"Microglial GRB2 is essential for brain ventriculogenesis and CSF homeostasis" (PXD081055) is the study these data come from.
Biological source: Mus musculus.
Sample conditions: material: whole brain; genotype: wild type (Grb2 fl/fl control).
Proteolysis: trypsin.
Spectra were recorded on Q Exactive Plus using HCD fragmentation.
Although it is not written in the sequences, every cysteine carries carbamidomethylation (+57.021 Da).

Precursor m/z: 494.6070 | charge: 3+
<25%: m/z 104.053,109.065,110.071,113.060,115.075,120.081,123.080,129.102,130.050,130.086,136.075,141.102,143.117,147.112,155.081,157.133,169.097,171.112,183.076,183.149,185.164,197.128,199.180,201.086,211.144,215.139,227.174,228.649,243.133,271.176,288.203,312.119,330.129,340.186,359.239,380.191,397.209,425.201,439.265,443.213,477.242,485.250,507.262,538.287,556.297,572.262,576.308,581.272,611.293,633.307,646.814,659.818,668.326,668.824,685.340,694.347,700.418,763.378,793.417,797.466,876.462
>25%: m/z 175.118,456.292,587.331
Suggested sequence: EAELLEPLMPAIR - 99%
Elemental formula: C66H112N16O20S
Precursor error: +2.2 ppm
Cleavages seen: 11 of 12
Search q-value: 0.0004
Species: Mus musculus
Observed mass: 1480.799 Da
Peaks accounted for: {"175.118": "y1", "288.203": "y2", "359.239": "y3", "456.292": "y4", "228.649": "y4++", "587.331": "y5", "700.418": "y6", "797.466": "y7", "201.086": "b2", "330.129": "b3", "443.213": "b4", "556.297": "b5", "685.340": "b6", "271.176": "y2-NH3", "439.265": "y4-NH3", "183.076": "b2-H2O", "312.119": "b3-H2O", "425.201": "b4-H2O", "538.287": "b5-H2O", "141.102": "int(PA-CO)", "169.097": "int(PA)", "183.149": "int(PL-CO)", "199.180": "int(LL-CO)", "211.144": "int(PL)", "215.139": "int(EL-CO)", "227.174": "int(LL)", "243.133": "int(EL)", "340.186": "int(LEP)", "104.053": "Imm-M"}